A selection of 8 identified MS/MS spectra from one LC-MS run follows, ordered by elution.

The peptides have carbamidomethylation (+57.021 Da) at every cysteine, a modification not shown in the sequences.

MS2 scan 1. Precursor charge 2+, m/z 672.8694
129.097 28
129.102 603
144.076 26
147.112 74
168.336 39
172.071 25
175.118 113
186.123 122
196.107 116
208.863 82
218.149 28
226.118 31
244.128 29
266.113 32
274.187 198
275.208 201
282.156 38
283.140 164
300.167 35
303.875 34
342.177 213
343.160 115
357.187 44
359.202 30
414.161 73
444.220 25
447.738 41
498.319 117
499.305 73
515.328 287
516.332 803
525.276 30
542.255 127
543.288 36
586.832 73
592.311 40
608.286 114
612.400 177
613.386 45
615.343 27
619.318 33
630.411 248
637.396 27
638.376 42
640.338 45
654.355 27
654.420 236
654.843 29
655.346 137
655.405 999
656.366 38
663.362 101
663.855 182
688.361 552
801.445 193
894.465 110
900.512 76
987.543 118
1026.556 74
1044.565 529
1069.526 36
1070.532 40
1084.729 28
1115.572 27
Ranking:
#1 NGKGSVLPNSDKK selected as M+1: 99%
Fragment matches:
| m/z | ion |
|---|---|
| 129.10 | y1-H2O |
| 144.08 | a2 |
| 147.11 | y1 |
| 172.07 | b2 |
| 226.12 | internal-GSV-H2O |
| 244.13 | internal-GSV |
| 275.21 | y2 |
| 282.16 | b3-H2O |
| 283.14 | b3-NH3 |
| 300.17 | b3 |
| 357.19 | b4 |
| 414.16 | internal-PNSD |
| 444.22 | b5 |
| 525.28 | b6-H2O |
| 542.26 | internal-PNSDK |
| 543.29 | b6 |
| 586.83 | y11 2+ |
| 615.34 | y12 2+ |
| 656.37 | b7 |
| 663.36 | parent-H2O 2+ |
| 663.86 | parent-NH3 2+ |
| 688.36 | y6 |
| 801.45 | y7 |
| 900.51 | y8 |
| 987.54 | y9 |
| 1026.56 | y10-H2O |
| 1044.57 | y10 |
| 1069.53 | b11 |
| 1070.53 | b11 iso1 |

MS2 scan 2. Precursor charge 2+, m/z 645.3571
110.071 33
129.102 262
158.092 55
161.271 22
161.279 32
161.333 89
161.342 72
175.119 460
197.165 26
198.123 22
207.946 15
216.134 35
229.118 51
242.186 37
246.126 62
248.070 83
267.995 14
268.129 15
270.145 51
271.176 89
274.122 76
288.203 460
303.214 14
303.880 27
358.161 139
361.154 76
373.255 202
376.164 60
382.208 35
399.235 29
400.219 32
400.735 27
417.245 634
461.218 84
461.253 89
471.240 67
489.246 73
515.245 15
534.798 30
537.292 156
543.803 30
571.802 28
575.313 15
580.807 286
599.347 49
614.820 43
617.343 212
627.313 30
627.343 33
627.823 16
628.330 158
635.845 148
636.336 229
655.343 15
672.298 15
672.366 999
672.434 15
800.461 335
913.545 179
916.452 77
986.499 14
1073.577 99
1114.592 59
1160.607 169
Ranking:
#1 KSCLKPSDVVR selected as M+1: 99%
Fragment matches:
| m/z | ion |
|---|---|
| 158.09 | y1-NH3 |
| 175.12 | y1 |
| 198.12 | b2-H2O |
| 216.13 | b2 |
| 242.19 | internal-LK |
| 246.13 | internal-CL-CO |
| 248.07 | internal-SC |
| 274.12 | internal-CL |
| 361.15 | internal-SCL |
| 373.26 | y3 |
| 376.16 | b3 |
| 400.74 | y7 2+ |
| 461.25 | a4 |
| 471.24 | b4-H2O |
| 489.25 | b4 |
| 537.29 | y9 2+ |
| 571.80 | y10-H2O 2+ |
| 575.31 | y5 |
| 580.81 | y10 2+ |
| 617.34 | b5 |
| 635.85 | parent-H2O 2+ |
| 636.34 | parent-NH3 2+ |
| 655.34 | y6-NH3 |
| 672.37 | y6 |
| 800.46 | y7 |
| 913.55 | y8 |
| 916.45 | b8 |
| 1073.58 | y9 |
| 1114.59 | b10 |
| 1160.61 | y10 |

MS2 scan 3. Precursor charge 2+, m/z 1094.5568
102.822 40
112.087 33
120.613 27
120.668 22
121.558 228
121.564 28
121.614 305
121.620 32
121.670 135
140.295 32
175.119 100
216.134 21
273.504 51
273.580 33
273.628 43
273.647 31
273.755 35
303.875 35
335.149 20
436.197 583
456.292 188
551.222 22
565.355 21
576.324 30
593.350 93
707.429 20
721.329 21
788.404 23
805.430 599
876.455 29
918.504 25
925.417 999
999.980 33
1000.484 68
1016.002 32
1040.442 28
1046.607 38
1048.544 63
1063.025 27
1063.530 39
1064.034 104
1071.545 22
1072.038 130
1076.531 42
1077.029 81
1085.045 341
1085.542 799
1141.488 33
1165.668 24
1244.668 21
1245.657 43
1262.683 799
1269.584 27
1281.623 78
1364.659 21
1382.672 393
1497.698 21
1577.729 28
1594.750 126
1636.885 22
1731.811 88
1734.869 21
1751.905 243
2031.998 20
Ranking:
#1 VVTRHPDLKTDGFGIDTCR selected as M+1: 99%
Fragment matches:
| m/z | ion |
|---|---|
| 112.09 | Imm-R-NH3 |
| 175.12 | y1 |
| 335.15 | y2 |
| 436.20 | y3 |
| 456.29 | b4 |
| 551.22 | y4 |
| 565.36 | a5 |
| 576.32 | b5-NH3 |
| 593.35 | b5 |
| 721.33 | y6 |
| 788.40 | b7-NH3 |
| 805.43 | b7 |
| 876.46 | b16 2+ |
| 925.42 | y8 |
| 1040.44 | y9 |
| 1046.61 | b9 |
| 1085.05 | parent-H2O 2+ |
| 1085.54 | parent-NH3 2+ |
| 1141.49 | y10 |
| 1244.67 | b11-H2O |
| 1245.66 | b11-NH3 |
| 1262.68 | b11 |
| 1269.58 | y11 |
| 1364.66 | y12-H2O |
| 1382.67 | y12 |
| 1497.70 | y13 |
| 1577.73 | y14-NH3 |
| 1594.75 | y14 |
| 1636.89 | b15 |
| 1731.81 | y15 |
| 1734.87 | b16-NH3 |
| 1751.91 | b16 |

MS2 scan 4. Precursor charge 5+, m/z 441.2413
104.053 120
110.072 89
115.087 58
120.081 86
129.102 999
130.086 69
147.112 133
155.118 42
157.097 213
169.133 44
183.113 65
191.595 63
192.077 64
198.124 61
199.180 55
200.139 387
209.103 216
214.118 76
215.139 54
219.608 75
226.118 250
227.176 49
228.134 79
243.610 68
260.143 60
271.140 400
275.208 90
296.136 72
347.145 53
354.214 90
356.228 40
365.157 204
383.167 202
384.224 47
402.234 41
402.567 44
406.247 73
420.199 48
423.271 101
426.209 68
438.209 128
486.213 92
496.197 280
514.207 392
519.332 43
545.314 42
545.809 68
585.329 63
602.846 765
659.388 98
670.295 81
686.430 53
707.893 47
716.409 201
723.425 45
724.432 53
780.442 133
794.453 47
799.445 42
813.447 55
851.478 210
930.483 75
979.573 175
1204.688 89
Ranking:
#1 AHSSMVGVNLPQKAGGFLMKK selected as M+2: 99%
Fragment matches:
| m/z | ion |
|---|---|
| 104.05 | Imm-M |
| 110.07 | Imm-H |
| 120.08 | Imm-F |
| 129.10 | y1-H2O |
| 130.09 | y1-NH3 |
| 147.11 | y1 |
| 157.10 | internal-VG |
| 198.12 | internal-PQ-CO |
| 200.14 | internal-KA |
| 209.10 | b2 |
| 214.12 | internal-VN |
| 226.12 | internal-PQ |
| 228.13 | internal-NL |
| 260.14 | internal-MK |
| 271.14 | internal-GVN |
| 275.21 | y2 |
| 296.14 | b3 |
| 354.21 | internal-PQK |
| 365.16 | b4-H2O |
| 383.17 | b4 |
| 384.22 | internal-GVNL |
| 402.23 | y11 3+ |
| 402.57 | y11 3+ iso1 |
| 406.25 | y3 |
| 486.21 | a5 |
| 496.20 | b5-H2O |
| 514.21 | b5 |
| 519.33 | y4 |
| 545.81 | y10-NH3 2+ |
| 602.85 | y11 2+ |
| 659.39 | y12 2+ |
| 670.30 | b7 |
| 707.89 | y13-NH3 2+ |
| 716.41 | y13 2+ |
| 723.43 | y6 |
| 724.43 | y6 iso1 |
| 780.44 | y7 |
| 794.45 | y15 2+ |
| 851.48 | y8 |
| 979.57 | y9 |
| 1204.69 | y11 |

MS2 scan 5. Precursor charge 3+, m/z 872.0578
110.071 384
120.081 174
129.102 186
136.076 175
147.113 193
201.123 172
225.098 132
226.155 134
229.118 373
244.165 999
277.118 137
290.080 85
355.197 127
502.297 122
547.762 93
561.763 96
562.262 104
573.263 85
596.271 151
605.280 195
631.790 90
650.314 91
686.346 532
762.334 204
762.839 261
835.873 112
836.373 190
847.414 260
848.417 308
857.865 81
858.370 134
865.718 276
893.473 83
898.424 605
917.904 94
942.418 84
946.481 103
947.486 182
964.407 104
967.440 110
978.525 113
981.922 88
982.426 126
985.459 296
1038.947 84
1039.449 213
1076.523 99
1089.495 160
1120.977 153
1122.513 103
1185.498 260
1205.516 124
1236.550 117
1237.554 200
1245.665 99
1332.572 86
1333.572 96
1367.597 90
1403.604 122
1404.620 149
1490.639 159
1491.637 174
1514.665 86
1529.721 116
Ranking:
#1 TRDEALPDSHSAQDFYENYEPK selected as M+2: 99%
Fragment matches:
| m/z | ion |
|---|---|
| 110.07 | Imm-H |
| 120.08 | Imm-F |
| 129.10 | y1-H2O |
| 136.08 | Imm-Y |
| 147.11 | y1 |
| 225.10 | internal-SH |
| 226.16 | y2-H2O |
| 244.17 | y2 |
| 355.20 | y3-H2O |
| 561.76 | b10 2+ |
| 562.26 | b10 2+ iso1 |
| 573.26 | b5 |
| 596.27 | b11-H2O 2+ |
| 605.28 | b11 2+ |
| 631.79 | b12-H2O 2+ |
| 650.31 | y5 |
| 686.35 | b6 |
| 762.33 | b14 2+ |
| 762.84 | b14 2+ iso1 |
| 835.87 | b15 2+ |
| 836.37 | b15 2+ iso1 |
| 857.87 | y14 2+ |
| 858.37 | y14 2+ iso1 |
| 865.72 | parent-NH3 3+ |
| 898.42 | b8 |
| 942.42 | y7 |
| 967.44 | b9-H2O |
| 981.92 | b17 2+ |
| 982.43 | b17 2+ iso1 |
| 985.46 | b9 |
| 1038.95 | b18 2+ |
| 1039.45 | b18 2+ iso1 |
| 1089.50 | y8 |
| 1122.51 | b10 |
| 1332.57 | y10 |
| 1333.57 | y10 iso1 |
| 1403.60 | y11 |
| 1490.64 | y12 |
| 1491.64 | y12 iso1 |

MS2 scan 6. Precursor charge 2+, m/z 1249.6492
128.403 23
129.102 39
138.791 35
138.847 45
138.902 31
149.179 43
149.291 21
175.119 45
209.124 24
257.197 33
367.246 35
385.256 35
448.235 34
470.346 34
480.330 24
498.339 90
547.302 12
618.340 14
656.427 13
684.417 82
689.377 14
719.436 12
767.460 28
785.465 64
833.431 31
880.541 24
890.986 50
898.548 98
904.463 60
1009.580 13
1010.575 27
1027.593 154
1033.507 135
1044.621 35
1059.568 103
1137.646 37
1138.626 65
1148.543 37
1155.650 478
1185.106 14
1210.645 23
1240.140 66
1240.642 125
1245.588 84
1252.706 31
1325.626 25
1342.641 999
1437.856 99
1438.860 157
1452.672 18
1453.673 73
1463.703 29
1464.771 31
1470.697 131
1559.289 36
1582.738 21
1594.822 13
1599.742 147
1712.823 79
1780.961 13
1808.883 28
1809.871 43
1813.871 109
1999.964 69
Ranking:
#1 KKQIWTLEQPPDEAGSAAVCLR selected as M+1: 99%
Fragment matches:
| m/z | ion |
|---|---|
| 175.12 | y1 |
| 257.20 | b2 |
| 367.25 | b3-H2O |
| 385.26 | b3 |
| 448.24 | y3 |
| 470.35 | a4 |
| 480.33 | b4-H2O |
| 498.34 | b4 |
| 547.30 | y4 |
| 618.34 | y5 |
| 656.43 | a5 |
| 684.42 | b5 |
| 689.38 | y6 |
| 767.46 | b6-H2O |
| 785.47 | b6 |
| 833.43 | y8 |
| 880.54 | b7-H2O |
| 898.55 | b7 |
| 904.46 | y9 |
| 1009.58 | b8-H2O |
| 1010.58 | b8-NH3 |
| 1027.59 | b8 |
| 1033.51 | y10 |
| 1137.65 | b9-H2O |
| 1138.63 | b9-NH3 |
| 1148.54 | y11 |
| 1155.65 | b9 |
| 1185.11 | y21 2+ |
| 1240.14 | parent-H2O 2+ |
| 1240.64 | parent-NH3 2+ |
| 1245.59 | y12 |
| 1252.71 | b10 |
| 1325.63 | y13-NH3 |
| 1342.64 | y13 |
| 1452.67 | y14-H2O |
| 1453.67 | y14-NH3 |
| 1464.77 | b12 |
| 1470.70 | y14 |
| 1599.74 | y15 |
| 1712.82 | y16 |
| 1813.87 | y17 |
| 1999.96 | y18 |

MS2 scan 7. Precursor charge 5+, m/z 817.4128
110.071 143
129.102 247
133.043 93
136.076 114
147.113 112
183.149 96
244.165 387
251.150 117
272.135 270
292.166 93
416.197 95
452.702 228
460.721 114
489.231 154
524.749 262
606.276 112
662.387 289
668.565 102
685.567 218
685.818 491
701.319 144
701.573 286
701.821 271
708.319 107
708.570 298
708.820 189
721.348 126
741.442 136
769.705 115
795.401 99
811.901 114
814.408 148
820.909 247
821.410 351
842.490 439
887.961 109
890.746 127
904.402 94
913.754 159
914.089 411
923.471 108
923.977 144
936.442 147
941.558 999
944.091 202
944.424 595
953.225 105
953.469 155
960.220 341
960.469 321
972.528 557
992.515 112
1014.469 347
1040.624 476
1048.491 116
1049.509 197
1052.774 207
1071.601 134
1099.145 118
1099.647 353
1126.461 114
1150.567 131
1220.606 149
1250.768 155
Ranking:
#1 RDPAGHSQAGAYKTTVPCVTHAGFCCPLVVTMRPIPK selected as M+3: 99%
Fragment matches:
| m/z | ion |
|---|---|
| 110.07 | Imm-H |
| 129.10 | y1-H2O |
| 133.04 | Imm-C(cam) |
| 136.08 | Imm-Y |
| 147.11 | y1 |
| 244.17 | y2 |
| 272.14 | b2 |
| 416.20 | b8-H2O 2+ |
| 460.72 | b9 2+ |
| 489.23 | b10 2+ |
| 524.75 | b11 2+ |
| 606.28 | b12 2+ |
| 741.44 | y6 |
| 811.90 | b16-H2O 2+ |
| 820.91 | b16 2+ |
| 821.41 | b16 2+ iso1 |
| 842.49 | y7 |
| 887.96 | y15 2+ |
| 890.75 | b25 3+ |
| 923.47 | y16 2+ |
| 923.98 | y16 2+ iso1 |
| 941.56 | y8 |
| 944.09 | b26 3+ |
| 944.42 | b26 3+ iso1 |
| 1040.62 | y9 |
| 1048.49 | b11 |
| 1049.51 | b20 2+ |
| 1220.61 | y21 2+ |
| 1250.77 | y11 |

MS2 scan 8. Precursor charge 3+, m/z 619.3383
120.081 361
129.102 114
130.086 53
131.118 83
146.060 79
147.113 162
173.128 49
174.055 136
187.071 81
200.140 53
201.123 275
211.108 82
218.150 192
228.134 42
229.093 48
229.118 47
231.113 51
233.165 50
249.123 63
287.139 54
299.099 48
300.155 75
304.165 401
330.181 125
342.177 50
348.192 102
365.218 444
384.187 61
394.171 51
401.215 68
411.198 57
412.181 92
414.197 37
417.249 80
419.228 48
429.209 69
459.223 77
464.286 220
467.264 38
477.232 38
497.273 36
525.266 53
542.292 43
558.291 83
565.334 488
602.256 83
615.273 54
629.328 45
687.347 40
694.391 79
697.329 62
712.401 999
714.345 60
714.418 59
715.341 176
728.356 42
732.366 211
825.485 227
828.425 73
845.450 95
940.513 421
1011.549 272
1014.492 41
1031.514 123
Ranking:
#1 LW[+3.9949]ISNGGLADIFTVFAK: 85%
#2 something else: 15%
Precursor error: +2.7 ppm
Fragment matches:
| m/z | ion |
|---|---|
| 120.08 | Imm-F |
| 129.10 | y1-H2O |
| 130.09 | y1-NH3 |
| 147.11 | y1 |
| 187.07 | internal-AD |
| 200.14 | y2-H2O |
| 201.12 | y2-NH3 |
| 218.15 | y2 |
| 228.13 | internal-GGL |
| 229.09 | internal-NGG |
| 229.12 | internal-DI |
| 231.11 | internal-FT-H2O |
| 249.12 | internal-FT |
| 300.16 | internal-LAD |
| 304.17 | b2 |
| 342.18 | internal-NGGL |
| 348.19 | y3-NH3 |
| 365.22 | y3 |
| 417.25 | b3 |
| 419.23 | internal-TVFA |
| 464.29 | y4 |
| 477.23 | internal-DIFT |
| 497.27 | y9-H2O 2+ |
| 565.33 | y5 |
| 694.39 | y6-H2O |
| 712.40 | y6 |
| 715.34 | b7-NH3 |
| 732.37 | b7 |
| 825.49 | y7 |
| 828.43 | b8-NH3 |
| 845.45 | b8 |
| 940.51 | y8 |
| 1011.55 | y9 |
| 1014.49 | b10-NH3 |
| 1031.51 | b10 |

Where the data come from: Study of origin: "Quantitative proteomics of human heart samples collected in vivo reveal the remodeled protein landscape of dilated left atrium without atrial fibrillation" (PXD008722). Organism: Homo sapiens. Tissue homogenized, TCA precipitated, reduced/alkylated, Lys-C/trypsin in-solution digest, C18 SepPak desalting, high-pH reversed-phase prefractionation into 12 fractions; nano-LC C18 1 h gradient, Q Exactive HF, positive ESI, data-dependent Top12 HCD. Experimental condition: material: right atrium biopsy; clinical group: mitral valve regurgitation; fraction: 7. Digestion was done with trypsin. Acquired with HCD fragmentation.